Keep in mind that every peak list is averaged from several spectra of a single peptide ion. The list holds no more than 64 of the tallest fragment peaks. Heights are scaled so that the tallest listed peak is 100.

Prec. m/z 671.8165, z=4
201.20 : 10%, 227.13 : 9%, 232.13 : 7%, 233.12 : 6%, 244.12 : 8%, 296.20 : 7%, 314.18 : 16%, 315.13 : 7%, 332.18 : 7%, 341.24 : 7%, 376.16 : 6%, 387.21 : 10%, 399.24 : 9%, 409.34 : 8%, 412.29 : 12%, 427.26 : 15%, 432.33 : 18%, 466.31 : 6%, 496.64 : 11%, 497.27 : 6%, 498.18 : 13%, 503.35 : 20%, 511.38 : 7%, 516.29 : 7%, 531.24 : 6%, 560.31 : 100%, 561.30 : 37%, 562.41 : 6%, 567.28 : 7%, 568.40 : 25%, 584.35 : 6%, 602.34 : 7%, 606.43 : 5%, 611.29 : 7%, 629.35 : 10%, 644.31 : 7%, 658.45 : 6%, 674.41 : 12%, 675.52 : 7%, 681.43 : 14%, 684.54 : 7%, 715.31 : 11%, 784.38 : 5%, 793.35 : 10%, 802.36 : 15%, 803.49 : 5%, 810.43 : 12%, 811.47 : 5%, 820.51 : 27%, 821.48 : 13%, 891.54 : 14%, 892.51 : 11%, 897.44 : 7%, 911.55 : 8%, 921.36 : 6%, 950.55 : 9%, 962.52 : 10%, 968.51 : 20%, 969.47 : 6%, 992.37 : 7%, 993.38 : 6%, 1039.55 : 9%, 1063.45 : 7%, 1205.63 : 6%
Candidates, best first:
1) EALLGC(cam)ASPEC(cam)YQDQAAFLGASIGR | high
Mods: carbamidomethylation on C6 and carbamidomethylation on C11
Elemental formula: C114H178N32O39S2
Bonds covered: 14 of 24
Protein match: Aldose 1-epimerase (galM, P0A9C3)
Location: 51-75
Species: Escherichia coli
Ion assignments:
201.20 : 10% = b2, 227.13 : 9% = ?, 232.13 : 7% = y2, 233.12 : 6% = ?, 244.12 : 8% = ?, 296.20 : 7% = b3-H2O, 314.18 : 16% = b3, 315.13 : 7% = ?, 332.18 : 7% = ?, 341.24 : 7% = ?, 376.16 : 6% = ?, 387.21 : 10% = ?, 399.24 : 9% = a4, 409.34 : 8% = b4-H2O, 412.29 : 12% = ?, 427.26 : 15% = b4, 432.33 : 18% = y4, 466.31 : 6% = b5-H2O, 496.64 : 11% = ?, 497.27 : 6% = ?, 498.18 : 13% = ?, 503.35 : 20% = y5, 511.38 : 7% = ?, 516.29 : 7% = ?, 531.24 : 6% = ?, 560.31 : 100% = y6, 561.30 : 37% = y6 iso1, 562.41 : 6% = ?, 567.28 : 7% = ?, 568.40 : 25% = ?, 584.35 : 6% = ?, 602.34 : 7% = ?, 606.43 : 5% = ?, 611.29 : 7% = ?, 629.35 : 10% = ?, 644.31 : 7% = b6, 658.45 : 6% = y13-H2O^2, 674.41 : 12% = ?, 675.52 : 7% = ?, 681.43 : 14% = ?, 684.54 : 7% = ?, 715.31 : 11% = b7, 784.38 : 5% = b8-H2O, 793.35 : 10% = ?, 802.36 : 15% = b8, 803.49 : 5% = ?, 810.43 : 12% = ?, 811.47 : 5% = ?, 820.51 : 27% = y8, 821.48 : 13% = y8 iso1, 891.54 : 14% = y9, 892.51 : 11% = ?, 897.44 : 7% = b16^2, 911.55 : 8% = ?, 921.36 : 6% = ?, 950.55 : 9% = ?, 962.52 : 10% = y10, 968.51 : 20% = ?, 969.47 : 6% = ?, 992.37 : 7% = ?, 993.38 : 6% = ?, 1039.55 : 9% = ?, 1063.45 : 7% = ?, 1205.63 : 6% = y12

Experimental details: The origin of the sample is Escherichia coli. Fragmentation was done with HCD. Fragment masses are of low resolution, good to about 0.5 m/z.